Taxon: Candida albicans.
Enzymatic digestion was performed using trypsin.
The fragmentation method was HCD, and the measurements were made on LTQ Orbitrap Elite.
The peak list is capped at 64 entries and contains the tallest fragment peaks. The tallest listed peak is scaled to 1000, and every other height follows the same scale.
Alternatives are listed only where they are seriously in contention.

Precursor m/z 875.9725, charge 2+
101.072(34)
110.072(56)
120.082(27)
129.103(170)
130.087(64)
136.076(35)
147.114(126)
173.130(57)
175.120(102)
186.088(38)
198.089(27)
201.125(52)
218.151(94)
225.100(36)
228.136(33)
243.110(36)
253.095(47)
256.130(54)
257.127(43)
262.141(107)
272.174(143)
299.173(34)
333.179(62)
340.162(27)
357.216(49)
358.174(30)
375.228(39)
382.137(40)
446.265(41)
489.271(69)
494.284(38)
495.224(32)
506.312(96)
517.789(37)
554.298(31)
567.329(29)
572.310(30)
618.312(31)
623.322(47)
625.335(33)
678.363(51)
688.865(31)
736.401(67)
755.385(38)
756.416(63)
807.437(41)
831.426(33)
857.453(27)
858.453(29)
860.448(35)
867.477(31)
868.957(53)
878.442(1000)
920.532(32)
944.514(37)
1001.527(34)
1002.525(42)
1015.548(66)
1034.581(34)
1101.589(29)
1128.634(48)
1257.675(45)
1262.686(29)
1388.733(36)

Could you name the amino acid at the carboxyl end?
K, that is, lysine.

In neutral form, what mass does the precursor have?
Taking the proton mass 1.00728 off the m/z and then multiplying by 2 gives 1749.930 Da.

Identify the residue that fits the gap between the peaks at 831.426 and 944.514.
The separation is 113.088, consistent with leucine or isoleucine (L/I) at residue mass 113.084.

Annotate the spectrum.
y1 +K	147.114
y2 +D	262.141
y3 +I	375.228
y4 +N	489.271
y5 +E	618.312
y7 +NV	831.426
y8 +L	944.514
y9 +A	1015.548
y10 +I	1128.634
y11 +E	1257.675
y13^2 +DH	755.385
b3 +KID	357.216
b4 +H	494.284
b5 +E	623.322
b6 +I	736.401
b7 +A	807.437
b8 +L	920.532
b9 +N	1034.581
b9^2	517.789
b10^2 +V	567.329
b11 +E	1262.686
b12^2 +N	688.865
y1-18	129.103
y1-17	130.087
internal ALN	299.173
internal DHE	382.137
internal IDHE	495.224
H immonium	110.072

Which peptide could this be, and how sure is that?
KIDHEIALNVENIDK
Probability: 99%

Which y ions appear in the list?
y1, y2, y3, y4, y5, y7, y8, y9, y10, y11 and y13.